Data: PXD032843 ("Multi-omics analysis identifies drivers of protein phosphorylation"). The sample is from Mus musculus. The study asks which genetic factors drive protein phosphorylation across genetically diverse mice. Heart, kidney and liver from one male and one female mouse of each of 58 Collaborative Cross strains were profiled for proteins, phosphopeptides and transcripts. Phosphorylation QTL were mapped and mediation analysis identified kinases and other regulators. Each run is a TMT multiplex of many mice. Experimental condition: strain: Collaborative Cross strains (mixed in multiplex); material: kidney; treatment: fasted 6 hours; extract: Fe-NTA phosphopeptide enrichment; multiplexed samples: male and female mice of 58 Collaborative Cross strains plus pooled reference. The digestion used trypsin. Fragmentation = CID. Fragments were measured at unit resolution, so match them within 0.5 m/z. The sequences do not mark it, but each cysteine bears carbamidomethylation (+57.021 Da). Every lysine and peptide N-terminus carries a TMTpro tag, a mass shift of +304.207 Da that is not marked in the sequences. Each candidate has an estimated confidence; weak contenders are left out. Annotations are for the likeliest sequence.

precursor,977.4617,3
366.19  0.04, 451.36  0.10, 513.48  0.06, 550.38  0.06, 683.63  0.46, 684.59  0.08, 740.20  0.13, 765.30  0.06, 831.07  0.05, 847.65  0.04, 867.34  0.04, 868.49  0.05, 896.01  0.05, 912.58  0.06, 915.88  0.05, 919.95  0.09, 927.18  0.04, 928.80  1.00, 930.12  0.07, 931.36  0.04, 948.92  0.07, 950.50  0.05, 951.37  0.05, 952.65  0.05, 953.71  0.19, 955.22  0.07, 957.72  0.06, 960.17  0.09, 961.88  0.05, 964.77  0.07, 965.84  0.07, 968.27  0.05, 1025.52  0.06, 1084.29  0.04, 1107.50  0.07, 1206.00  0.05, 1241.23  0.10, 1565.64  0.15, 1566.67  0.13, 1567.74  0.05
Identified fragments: y1 = 451.36, y2 = 550.38, y4 = 765.30, y5 = 928.80, y6 = 1025.52, y6++ = 513.48, y9++ = 683.63, y10++ = 740.20, b12 = 1565.64, b15++ = 953.71, b14-H3PO4++ = 847.65, b12 iso1 = 1566.67
Match: GSPGALS(ph)SDS(ph)ELPENPYSQVK [speculative]; GSPGALSS(ph)DS(ph)ELPENPYSQVK [speculative]; GSPGALS(ph)S(ph)DSELPENPYSQVK [speculative]; GS(ph)PGALS(ph)SDSELPENPYSQVK [speculative]
The peaks do not settle the modification site.
Neutral mass: 2929.363 Da